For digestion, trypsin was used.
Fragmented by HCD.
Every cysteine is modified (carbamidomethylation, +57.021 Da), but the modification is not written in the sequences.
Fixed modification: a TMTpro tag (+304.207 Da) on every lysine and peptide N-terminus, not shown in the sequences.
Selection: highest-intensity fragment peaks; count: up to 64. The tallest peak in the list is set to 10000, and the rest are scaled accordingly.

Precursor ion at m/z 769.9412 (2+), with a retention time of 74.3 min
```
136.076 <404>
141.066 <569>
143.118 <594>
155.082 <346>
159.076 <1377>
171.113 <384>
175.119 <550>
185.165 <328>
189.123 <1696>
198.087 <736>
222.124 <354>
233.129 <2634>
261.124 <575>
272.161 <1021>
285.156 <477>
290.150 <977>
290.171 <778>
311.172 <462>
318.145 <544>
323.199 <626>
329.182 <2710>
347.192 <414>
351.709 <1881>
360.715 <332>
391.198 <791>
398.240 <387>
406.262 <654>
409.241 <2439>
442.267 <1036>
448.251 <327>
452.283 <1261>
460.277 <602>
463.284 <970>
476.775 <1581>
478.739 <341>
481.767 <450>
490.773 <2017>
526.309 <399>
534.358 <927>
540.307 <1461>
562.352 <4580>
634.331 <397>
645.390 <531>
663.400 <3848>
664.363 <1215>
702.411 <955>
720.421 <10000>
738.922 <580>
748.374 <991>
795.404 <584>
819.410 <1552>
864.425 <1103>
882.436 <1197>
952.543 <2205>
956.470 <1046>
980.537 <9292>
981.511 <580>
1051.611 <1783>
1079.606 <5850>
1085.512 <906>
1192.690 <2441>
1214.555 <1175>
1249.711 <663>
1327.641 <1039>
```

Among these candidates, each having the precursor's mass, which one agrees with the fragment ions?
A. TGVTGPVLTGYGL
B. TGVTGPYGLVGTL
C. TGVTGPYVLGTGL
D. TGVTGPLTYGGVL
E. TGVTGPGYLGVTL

C. Matched b and y fragment ions: 6 for A, 8 for B, 13 for C, 5 for D and 5 for E.

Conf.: 0.99
Peak annotations: imm. Y at 136.076, internal TG-H2O at 141.066, internal GP at 155.082, internal TG at 159.076, y2-H2O at 171.113, y2 at 189.123, internal PY-CO at 233.129, internal PY at 261.124, y3-H2O at 272.161, y3 at 290.171, internal GPY at 318.145, y4-H2O at 329.182, y4 at 347.192, b1 at 406.262, y5-H2O at 442.267, y5 at 460.277, b2 at 463.284, a3 at 534.358, b3 at 562.352, b4-H2O at 645.390, b4 at 663.400, b5-H2O at 702.411, b5 at 720.421, a7 at 952.543, b7 at 980.537, a8 at 1051.611, b8 at 1079.606, b9 at 1192.690, b10 at 1249.711